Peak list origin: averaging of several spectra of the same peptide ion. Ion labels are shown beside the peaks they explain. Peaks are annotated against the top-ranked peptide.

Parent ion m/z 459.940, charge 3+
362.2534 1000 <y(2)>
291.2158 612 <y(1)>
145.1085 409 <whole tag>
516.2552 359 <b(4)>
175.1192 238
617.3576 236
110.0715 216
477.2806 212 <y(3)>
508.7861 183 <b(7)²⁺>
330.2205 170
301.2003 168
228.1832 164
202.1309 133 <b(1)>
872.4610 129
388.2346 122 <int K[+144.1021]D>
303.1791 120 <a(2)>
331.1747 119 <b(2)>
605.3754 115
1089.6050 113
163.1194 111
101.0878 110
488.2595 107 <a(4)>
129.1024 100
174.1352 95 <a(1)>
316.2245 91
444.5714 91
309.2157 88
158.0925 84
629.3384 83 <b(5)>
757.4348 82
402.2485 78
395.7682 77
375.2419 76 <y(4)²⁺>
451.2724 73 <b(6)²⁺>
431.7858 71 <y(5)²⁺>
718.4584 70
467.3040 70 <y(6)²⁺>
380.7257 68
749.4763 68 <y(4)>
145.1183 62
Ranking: {"[+144.1021]-GENALK[+144.1021]DAK[+144.1021]": 0.99}
PTMs: an iTRAQ 4-plex tag on the N-terminus, an iTRAQ 4-plex tag on K6 and an iTRAQ 4-plex tag on K9 | Molecular formula: C51[13C]9H104N15[15N]3O18 | Share of listed intensity explained: 60%

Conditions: Species sampled: Arabidopsis thaliana. The peptide ions were fragmented by HCD.